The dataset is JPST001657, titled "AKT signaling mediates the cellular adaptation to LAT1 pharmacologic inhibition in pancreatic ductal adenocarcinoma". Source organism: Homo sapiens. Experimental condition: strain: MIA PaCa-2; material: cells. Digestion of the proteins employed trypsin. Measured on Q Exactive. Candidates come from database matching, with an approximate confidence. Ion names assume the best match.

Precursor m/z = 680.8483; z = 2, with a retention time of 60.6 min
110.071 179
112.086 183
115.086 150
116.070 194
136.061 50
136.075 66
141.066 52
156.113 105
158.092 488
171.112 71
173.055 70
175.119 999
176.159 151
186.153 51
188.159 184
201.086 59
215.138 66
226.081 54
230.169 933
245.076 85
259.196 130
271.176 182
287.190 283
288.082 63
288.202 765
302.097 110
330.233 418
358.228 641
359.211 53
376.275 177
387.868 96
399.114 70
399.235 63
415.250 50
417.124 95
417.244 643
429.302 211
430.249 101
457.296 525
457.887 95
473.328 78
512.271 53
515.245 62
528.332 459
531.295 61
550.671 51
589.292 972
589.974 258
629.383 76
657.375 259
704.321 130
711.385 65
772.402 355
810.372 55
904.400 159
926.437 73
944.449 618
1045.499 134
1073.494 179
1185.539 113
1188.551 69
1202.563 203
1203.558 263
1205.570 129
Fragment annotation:
| m/z | ion |
|---|---|
| 175.119 | y(1) |
| 589.292 | y(5) |
| 230.169 | cleaved tag |
| 288.202 | y(2) |
| 417.244 | y(3) |
| 358.228 | b(2) |
| 944.449 | b(8) |
| 457.296 | b(3) |
| 158.092 | y(1)-17 |
| 528.332 | b(4) |
| 330.233 | a(2) |
| 772.402 | b(6) |
| 287.190 | b(1) |
| 657.375 | b(5) |
| 429.302 | a(3) |
| 112.086 | immonium R-17 |
| 271.176 | y(2)-17 |
| 1073.494 | b(9) |
| 904.400 | y(8) |
| 1045.499 | a(9) |
| 704.321 | y(6) |
| 259.196 | a(1) |
| 302.097 | int. EDG |
| 417.124 | int. EDGD |
| 245.076 | int. ED |
| 629.383 | a(5) |
| 926.437 | b(8)-18 |
| 171.112 | int. AV |
| 173.055 | int. DG |
| 288.082 | int. DGD |
| 399.235 | y(3)-18 |
| 515.245 | y(4)-17 |
| 201.086 | int. AE |
Candidate peptides:
1. [TMT6plex]-GAVAEDGDELR 99%
Modified residues: a TMT 6/10/11-plex tag on the N-terminus; Formula: C53[13C]4H94N15[15N]O22; Calculated mass: 1359.6833 Da; Mass error: -0.9 ppm; Bonds covered: 9 of 10; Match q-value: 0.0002; Protein match: DNA repair nuclease/redox regulator APEX1 (APEX1, P27695)